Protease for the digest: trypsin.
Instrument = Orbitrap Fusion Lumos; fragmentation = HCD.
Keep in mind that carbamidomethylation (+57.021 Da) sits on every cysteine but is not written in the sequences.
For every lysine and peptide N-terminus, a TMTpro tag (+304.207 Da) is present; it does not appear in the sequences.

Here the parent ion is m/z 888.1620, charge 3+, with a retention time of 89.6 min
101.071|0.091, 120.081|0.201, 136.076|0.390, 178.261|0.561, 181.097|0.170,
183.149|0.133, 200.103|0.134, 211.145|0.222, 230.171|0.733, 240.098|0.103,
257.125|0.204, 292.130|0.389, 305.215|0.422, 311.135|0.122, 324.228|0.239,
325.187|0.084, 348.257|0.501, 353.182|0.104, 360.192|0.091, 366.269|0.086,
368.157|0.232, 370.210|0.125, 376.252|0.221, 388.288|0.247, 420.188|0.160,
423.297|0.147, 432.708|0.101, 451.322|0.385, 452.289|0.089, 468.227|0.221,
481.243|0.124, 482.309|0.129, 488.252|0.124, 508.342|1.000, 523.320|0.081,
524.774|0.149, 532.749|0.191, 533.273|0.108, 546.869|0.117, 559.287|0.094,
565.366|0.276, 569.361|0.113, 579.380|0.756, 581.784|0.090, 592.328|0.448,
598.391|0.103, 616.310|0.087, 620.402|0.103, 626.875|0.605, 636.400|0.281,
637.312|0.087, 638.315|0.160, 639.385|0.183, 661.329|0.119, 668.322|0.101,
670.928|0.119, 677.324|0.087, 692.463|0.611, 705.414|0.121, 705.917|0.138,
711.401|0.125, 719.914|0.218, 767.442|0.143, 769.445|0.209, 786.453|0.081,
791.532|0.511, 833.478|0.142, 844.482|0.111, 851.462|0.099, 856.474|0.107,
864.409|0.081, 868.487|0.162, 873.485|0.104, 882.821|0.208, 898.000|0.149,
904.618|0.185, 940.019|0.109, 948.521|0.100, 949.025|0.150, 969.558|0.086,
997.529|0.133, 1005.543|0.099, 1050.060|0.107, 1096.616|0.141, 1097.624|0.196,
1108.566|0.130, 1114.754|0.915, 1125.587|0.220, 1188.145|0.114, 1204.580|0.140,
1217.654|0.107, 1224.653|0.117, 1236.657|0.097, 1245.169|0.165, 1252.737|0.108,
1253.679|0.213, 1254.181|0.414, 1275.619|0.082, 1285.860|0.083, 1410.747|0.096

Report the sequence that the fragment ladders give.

From precursor m/z 888.1620 and charge 3+, the neutral mass comes to 2661.464 Da.

In the y series, reading runs from the C-terminus and begins at water plus a proton (19.018):
y2 565.366: +546.348 = a mass that would fit K(+304.21) + N
y3 636.400: +71.034 = A
y4 767.442: +131.042 = M
y5 868.487: +101.045 = T
y6 997.529: +129.042 = E
y7 1125.587: +128.058 = Q
y8 1224.653: +99.066 = V
y9 1410.747: +186.094 = W
Delta mass, final y ion to intact peptide (MH+): 1251.72 = a stretch of undetermined residues

b ladder from the N-terminus, baseline proton = 1.007:
b1 376.252: +375.245 = A with the terminal +304.21
b3 592.328: +216.076 = a mass that would fit D + T, or E + S
b4 705.414: +113.086 = L/I
b6 1252.737: +547.323 = a mass that would fit D + K(+304.21)

The steps fix A[216.076 Da]L[547.323 Da]WVQETMA[546.348 Da], where a mass stands for residues that they leave open. Read L as L or I.

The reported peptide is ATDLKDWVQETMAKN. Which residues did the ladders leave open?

216.076 = TD (calculated 216.075)
547.323 = K(+304.21)D (calculated 547.329)
546.348 = K(+304.21)N (calculated 546.345)
Total: 2661.462 Da calculated, 2661.464 Da from the precursor.

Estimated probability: 0.99
Labelled peaks: 565.366 is y2, 636.400 is y3, 767.442 is y4, 868.487 is y5, 997.529 is y6, 1125.587 is y7, 1224.653 is y8, 1410.747 is y9, 376.252 is b1, 592.328 is b3, 705.414 is b4, 569.361 is b5++, 1252.737 is b6, 626.875 is b6++, 719.914 is b7++, 769.445 is b8++, 833.478 is b9++, 898.000 is b10++, 948.521 is b11++, 851.462 is y5-NH3, 1108.566 is y7-NH3, 711.401 is b7-NH3++, 940.019 is b11-NH3++, 348.257 is a1, 101.071 is imm. Q, 305.215 is tag ion, 949.025 is b11++ 13C